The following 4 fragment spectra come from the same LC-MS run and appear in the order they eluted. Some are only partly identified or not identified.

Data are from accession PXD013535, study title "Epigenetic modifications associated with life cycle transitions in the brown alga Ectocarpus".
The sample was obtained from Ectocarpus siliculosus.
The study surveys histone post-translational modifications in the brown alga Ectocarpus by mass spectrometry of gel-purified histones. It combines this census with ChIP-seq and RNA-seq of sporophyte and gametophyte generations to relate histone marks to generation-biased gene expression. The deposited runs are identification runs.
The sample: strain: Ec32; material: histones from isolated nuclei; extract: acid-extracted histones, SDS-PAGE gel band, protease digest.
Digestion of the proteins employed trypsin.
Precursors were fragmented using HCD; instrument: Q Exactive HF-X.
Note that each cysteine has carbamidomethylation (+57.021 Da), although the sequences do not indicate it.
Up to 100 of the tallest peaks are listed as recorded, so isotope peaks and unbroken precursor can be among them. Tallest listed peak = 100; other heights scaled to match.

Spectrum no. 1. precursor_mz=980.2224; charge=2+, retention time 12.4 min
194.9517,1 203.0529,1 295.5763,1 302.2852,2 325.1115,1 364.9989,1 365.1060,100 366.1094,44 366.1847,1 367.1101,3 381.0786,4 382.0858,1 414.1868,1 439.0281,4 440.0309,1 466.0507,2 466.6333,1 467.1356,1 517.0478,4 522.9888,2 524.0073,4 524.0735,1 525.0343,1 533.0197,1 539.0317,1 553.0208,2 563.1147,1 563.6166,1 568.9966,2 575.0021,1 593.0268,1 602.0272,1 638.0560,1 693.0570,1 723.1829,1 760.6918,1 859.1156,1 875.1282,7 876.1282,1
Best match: not identified

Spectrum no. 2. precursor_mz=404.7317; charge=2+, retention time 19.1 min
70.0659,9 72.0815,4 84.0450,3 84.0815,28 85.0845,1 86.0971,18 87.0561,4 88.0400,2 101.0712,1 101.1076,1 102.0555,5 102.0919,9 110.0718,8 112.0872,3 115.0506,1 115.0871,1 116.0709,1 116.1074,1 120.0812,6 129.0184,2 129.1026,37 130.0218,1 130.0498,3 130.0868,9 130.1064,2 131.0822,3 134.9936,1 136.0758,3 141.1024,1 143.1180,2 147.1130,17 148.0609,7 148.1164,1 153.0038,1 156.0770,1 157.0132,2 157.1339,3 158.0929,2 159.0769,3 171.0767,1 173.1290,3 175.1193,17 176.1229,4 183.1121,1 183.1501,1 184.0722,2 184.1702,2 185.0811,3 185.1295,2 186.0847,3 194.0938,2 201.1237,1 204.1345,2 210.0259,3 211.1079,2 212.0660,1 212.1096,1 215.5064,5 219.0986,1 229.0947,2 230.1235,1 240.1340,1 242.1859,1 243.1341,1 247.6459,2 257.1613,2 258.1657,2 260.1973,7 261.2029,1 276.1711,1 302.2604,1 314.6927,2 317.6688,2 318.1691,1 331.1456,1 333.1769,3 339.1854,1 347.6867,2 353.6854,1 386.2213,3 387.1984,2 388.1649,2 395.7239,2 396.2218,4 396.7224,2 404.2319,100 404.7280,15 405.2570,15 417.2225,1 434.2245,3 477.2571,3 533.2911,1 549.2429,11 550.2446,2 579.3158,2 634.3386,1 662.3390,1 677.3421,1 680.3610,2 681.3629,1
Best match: KTFVGEK
Confidence: 80%
Peak annotations:
| m/z | ion |
|---|---|
| 129.1026 | y1-H2O+ |
| 84.0815 | immonium K-NH3 |
| 147.1130 | y1+ |
| 130.0868 | y1-NH3+ |
| 120.0812 | immonium F |
| 102.0555 | immonium E |
| 396.2218 | precursor-NH3++ |
| 72.0815 | immonium V |
| 84.0450 | immonium E-H2O |
| 333.1769 | y3+ |
| 395.7239 | precursor-H2O++ |
| 579.3158 | y5+ |
| 680.3610 | y6+ |
| 396.7224 | precursor-NH3++ isotope |
| 101.1076 | a1+ |
| 85.0845 | immonium K-NH3 isotope |
| 681.3629 | y6+ isotope |
| 148.1164 | y1+ isotope |

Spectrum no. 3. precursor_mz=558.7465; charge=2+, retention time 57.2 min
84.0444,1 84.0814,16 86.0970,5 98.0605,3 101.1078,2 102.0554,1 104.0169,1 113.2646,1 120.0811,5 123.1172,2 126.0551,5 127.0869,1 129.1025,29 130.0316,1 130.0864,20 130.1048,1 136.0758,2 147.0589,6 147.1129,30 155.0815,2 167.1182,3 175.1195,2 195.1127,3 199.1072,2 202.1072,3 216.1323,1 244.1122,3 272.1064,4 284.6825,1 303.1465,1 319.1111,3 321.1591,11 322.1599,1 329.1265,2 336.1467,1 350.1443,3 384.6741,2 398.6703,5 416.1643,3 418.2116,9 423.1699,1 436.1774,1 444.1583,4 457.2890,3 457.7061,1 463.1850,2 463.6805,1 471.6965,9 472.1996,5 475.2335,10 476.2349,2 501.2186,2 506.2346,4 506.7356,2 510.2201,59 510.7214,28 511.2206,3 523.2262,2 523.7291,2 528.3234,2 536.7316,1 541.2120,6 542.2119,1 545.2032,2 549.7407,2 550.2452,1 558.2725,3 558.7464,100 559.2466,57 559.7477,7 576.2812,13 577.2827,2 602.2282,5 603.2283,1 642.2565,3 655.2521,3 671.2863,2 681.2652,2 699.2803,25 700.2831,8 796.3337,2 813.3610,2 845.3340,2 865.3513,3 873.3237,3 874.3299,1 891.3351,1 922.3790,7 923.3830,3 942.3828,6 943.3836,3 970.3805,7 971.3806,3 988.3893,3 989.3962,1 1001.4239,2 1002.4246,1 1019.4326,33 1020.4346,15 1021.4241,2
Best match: no reliable match

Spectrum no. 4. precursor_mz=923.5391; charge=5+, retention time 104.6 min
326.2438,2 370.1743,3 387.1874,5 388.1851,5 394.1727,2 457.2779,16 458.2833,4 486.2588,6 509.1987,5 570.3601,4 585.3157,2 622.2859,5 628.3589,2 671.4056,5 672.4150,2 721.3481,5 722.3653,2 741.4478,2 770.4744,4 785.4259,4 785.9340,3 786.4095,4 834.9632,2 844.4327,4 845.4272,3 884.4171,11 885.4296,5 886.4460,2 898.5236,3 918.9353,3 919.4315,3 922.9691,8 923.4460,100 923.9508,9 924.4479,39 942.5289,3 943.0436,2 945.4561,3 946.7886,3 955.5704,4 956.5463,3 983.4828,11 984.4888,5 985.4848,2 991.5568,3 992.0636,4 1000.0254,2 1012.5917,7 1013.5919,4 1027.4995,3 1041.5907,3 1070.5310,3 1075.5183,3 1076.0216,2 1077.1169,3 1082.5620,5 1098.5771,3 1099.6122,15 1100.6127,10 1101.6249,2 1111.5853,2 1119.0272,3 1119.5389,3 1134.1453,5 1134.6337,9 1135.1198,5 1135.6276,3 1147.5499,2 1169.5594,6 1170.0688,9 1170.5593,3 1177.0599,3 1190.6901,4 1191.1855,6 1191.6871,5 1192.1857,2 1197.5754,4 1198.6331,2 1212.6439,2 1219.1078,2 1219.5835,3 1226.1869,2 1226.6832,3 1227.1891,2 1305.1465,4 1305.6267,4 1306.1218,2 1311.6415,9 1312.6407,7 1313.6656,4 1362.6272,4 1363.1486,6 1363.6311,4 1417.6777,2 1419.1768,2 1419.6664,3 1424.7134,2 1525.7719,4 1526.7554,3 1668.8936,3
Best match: unknown